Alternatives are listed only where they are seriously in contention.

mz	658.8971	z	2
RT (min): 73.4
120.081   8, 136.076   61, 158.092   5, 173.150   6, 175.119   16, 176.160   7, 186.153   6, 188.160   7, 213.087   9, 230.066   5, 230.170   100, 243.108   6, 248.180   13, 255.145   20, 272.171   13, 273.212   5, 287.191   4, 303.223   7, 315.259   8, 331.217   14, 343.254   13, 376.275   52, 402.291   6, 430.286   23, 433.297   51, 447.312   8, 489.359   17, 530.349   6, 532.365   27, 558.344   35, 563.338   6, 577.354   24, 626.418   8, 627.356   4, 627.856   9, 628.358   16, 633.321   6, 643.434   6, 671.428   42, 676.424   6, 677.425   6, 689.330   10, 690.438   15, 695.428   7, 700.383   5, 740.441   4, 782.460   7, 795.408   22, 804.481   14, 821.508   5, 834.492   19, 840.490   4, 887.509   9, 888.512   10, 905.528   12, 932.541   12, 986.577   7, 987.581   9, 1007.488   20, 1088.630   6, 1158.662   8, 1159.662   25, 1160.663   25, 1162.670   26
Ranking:
#1 [TMT6plex]-TVFINQLPR 0.99
Elemental formula: C58[13C]4H102N15[15N]O15 | Precursor error: -1.4 ppm | Intensity explained: 32% | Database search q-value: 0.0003 | Neutral mass: 1315.780 Da
Ions assigned: y1 = 175.12; y2 = 272.17; y5 = 627.36; y6 = 740.44; y7 = 887.51; y8 = 986.58; b1 = 331.22; b2 = 430.29; b3 = 577.35; b4 = 690.44; b5 = 804.48; b6 = 932.54; y1-NH3 = 158.09; y2-NH3 = 255.15; a1 = 303.22; a2 = 402.29; imm(F) = 120.08; intact tag = 230.17; y7 isotope = 888.51

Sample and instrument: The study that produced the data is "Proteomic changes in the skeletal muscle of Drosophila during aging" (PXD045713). Sampled organism(s): Drosophila melanogaster. Recorded for this sample: run type: fraction series; strain: w1118; material: thorax (skeletal muscle), male; mixed conditions: age 1 week and 8 weeks; fraction: 9. Peptides were produced with trypsin as the protease. These are HCD spectra acquired on Orbitrap Fusion.